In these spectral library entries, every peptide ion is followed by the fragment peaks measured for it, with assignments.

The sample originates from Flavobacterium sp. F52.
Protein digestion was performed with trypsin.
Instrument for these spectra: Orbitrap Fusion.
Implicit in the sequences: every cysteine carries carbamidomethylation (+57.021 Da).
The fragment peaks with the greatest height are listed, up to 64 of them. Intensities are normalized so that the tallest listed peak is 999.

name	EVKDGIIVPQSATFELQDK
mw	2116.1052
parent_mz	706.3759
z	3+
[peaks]
> 369.21		29 b7-H2O++
> 414.24		23
> 427.75		40 b8++
> 486.22		23 int(ELQD)
> 503.28		34 y4
> 524.29		22
> 537.27		22
> 540.30		22
> 547.30		21
> 571.28		27
> 574.81		27 b11-H2O++
> 590.32		22
> 610.33		29 b12-H2O++
> 623.30		72 y11-H2O++
> 624.30		54
> 624.33		29 b6-H2O
> 624.94		22
> 626.39		205
> 627.34		21
> 632.31		999
> 642.34		112 b6
> 671.35		27
> 681.85		76 y12++
> 692.68		24
> 700.35		27
> 700.69		40
> 701.03		53
> 701.66		25
> 701.68		42
> 701.70		27
> 703.61		21
> 708.03		83
> 723.40		22
> 724.38		21
> 727.44		20 a7
> 737.41		74 b7-H2O
> 738.42		28
> 755.42		244 b7
> 758.37		37
> 761.33		28
> 773.91		35
> 774.40		48
> 779.39		79 y6
> 780.01		21
> 782.48		20
> 826.50		44 a8
> 836.49		109 b8-H2O
> 846.91		21
> 854.49		386 b8
> 864.43		28
> 880.44		67 y7
> 881.40		28
> 922.92		21
> 937.97		33
> 938.47		85
> 951.48		71 y8
> 993.98		27
> 1004.00		26
> 1038.51		55 y9
> 1039.51		57 y9 isotope
> 1079.62		21 b10
> 1166.57		22 y10
> 1263.62		49 y11
> 1264.62		65 y11 isotope
Conf.: almost certain

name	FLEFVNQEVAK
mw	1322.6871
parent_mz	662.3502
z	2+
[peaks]
> 233.17		237 a2
> 243.13		46 int(LE)
> 261.16		219 b2
> 277.12		71 int(EF)
> 284.13		50
> 317.22		42
> 342.18		39
> 345.20		45
> 372.15		166 int(NQE)
> 390.20		588 b3
> 391.20		115
> 443.24		38
> 446.26		131 y4
> 467.23		41
> 467.75		89 y8++
> 471.22		124 int(VNQE)
> 489.24		47 int(FVNQ)
> 489.25		66
> 489.27		42 int(LEFV)
> 490.24		48
> 490.27		48
> 509.28		102 a4
> 521.27		100
> 528.27		38
> 528.28		47
> 533.28		49
> 537.27		173 b4
> 557.30		69 y5-NH3
> 564.76		38
> 564.81		56
> 570.29		72
> 574.32		183 y5
> 588.81		46 y10++
> 589.32		52
> 589.83		41
> 590.30		53
> 594.28		45
> 608.34		68
> 613.33		77
> 618.28		38
> 647.81		39
> 649.32		52
> 652.85		62
> 653.33		68
> 653.84		97 p-NH3++
> 654.30		89
> 656.36		55
> 671.33		74 y6-NH3
> 673.29		42
> 688.36		814 y6
> 700.33		65
> 717.35		71
> 747.33		52
> 748.40		50
> 770.40		67 y7-NH3
> 787.43		999 y7
> 798.40		38
> 855.42		45
> 934.50		966 y8
> 952.49		66
> 984.45		38
> 1045.53		98 y9-H2O
> 1063.54		916 y9
> 1176.63		50 y10
Conf.: almost certain

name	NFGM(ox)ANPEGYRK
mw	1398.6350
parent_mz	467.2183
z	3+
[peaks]
> 200.08		79
> 322.66		92
> 375.20		384 y6++
> 380.58		68
> 401.17		67
> 402.21		120
> 415.09		72
> 420.87		69
> 424.22		80
> 432.22		89 y7++
> 434.87		105
> 456.20		133
> 458.72		77
> 461.58		119
> 469.24		92
> 476.16		112
> 494.25		77
> 503.27		74
> 506.22		86
> 508.25		70
> 509.26		93
> 523.30		511 y4
> 529.25		95
> 529.76		100
> 530.23		72
> 533.24		68
> 534.23		64
> 537.77		141 y10-CH4SO++
> 538.27		88
> 541.75		64
> 546.24		67
> 547.20		82
> 547.25		97
> 561.25		84 y10-NH3++
> 569.77		246 y10++
> 570.26		228
> 571.27		102
> 574.76		159
> 588.26		67
> 589.22		93
> 593.29		66
> 593.32		84
> 602.31		116
> 608.28		82
> 615.83		69
> 616.29		142
> 616.79		193
> 618.20		65
> 635.34		84
> 635.83		65
> 643.30		230 y11++
> 648.29		326
> 652.26		65
> 652.34		228 y5
> 732.36		102 y6-NH3
> 748.34		64
> 749.39		999 y6
> 789.44		74
> 846.41		77 y7-NH3
> 863.43		96 y7
> 917.45		76 y8-NH3
> 934.48		95 y8
> 935.47		119
> 944.46		117
Conf.: almost certain

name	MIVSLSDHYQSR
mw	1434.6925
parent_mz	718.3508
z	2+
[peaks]
> 238.12		106
> 239.15		106
> 252.14		104
> 262.20		119
> 353.15		121
> 355.20		185
> 386.21		110
> 392.13		144
> 413.22		277 b4-H2O
> 454.19		106
> 467.26		115
> 495.25		135
> 503.75		115
> 522.76		185
> 523.25		123
> 541.30		108
> 547.25		127
> 559.30		154
> 573.33		189
> 574.33		293
> 587.29		160 y10-H2O++
> 588.77		202
> 592.27		115
> 596.29		364 y10++
> 596.79		566
> 605.31		133
> 629.83		121
> 638.33		112
> 638.83		999
> 644.19		117
> 645.86		117
> 649.83		166
> 652.83		164 y11++
> 657.34		110
> 658.34		229
> 667.34		285
> 668.86		108
> 688.38		258
> 690.33		237 y5
> 698.37		156
> 700.35		239
> 708.87		189
> 709.35		445 p-H2O++
> 710.37		183
> 710.85		166
> 720.35		196
> 720.40		177
> 758.39		179
> 759.41		212
> 759.44		135
> 786.43		148
> 805.36		115 y6
> 855.45		110
> 892.39		647 y7
> 921.47		115
> 922.47		477
> 973.46		148
> 1035.55		112
> 1044.50		129
> 1092.50		500 y9
> 1121.57		125
> 1178.60		146
> 1191.56		204 y10
> 1193.58		135
Conf.: almost certain

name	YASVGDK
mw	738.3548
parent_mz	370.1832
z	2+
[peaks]
> 207.12		19 a2
> 226.12		42
> 227.19		12
> 236.12		17
> 240.14		12
> 244.13		15 y2-H2O
> 254.16		15
> 262.14		23 y2
> 264.14		13
> 272.12		32 int(VGD)
> 283.14		17
> 284.12		12
> 297.15		33
> 304.13		19 b3-H2O
> 319.16		241 y3
> 322.14		20 b3
> 323.64		19
> 329.18		18
> 335.15		13
> 337.64		18
> 343.85		20
> 350.17		14
> 356.19		12
> 359.16		29 int(SVGD)
> 362.17		14
> 364.86		20
> 366.69		16
> 373.22		14
> 387.72		18
> 400.22		15 y4-H2O
> 401.20		16 y4-NH3
> 418.23		210 y4
> 419.24		25
> 430.19		38
> 438.27		14
> 445.21		16
> 448.20		12
> 448.71		15
> 452.21		12
> 456.93		20
> 457.72		12
> 480.25		14
> 487.25		17 y5-H2O
> 487.74		14
> 490.23		13
> 498.24		14
> 505.26		999 y5
> 512.27		12
> 520.32		12
> 523.25		24
> 527.26		14
> 535.24		15
> 541.27		22
> 558.29		85 y6-H2O
> 559.27		16 y6-NH3
> 576.30		803 y6
> 576.34		48
> 577.33		20
> 577.37		14
> 579.30		16
> 581.34		14
> 588.16		13
> 661.40		13
> 662.32		15
Conf.: almost certain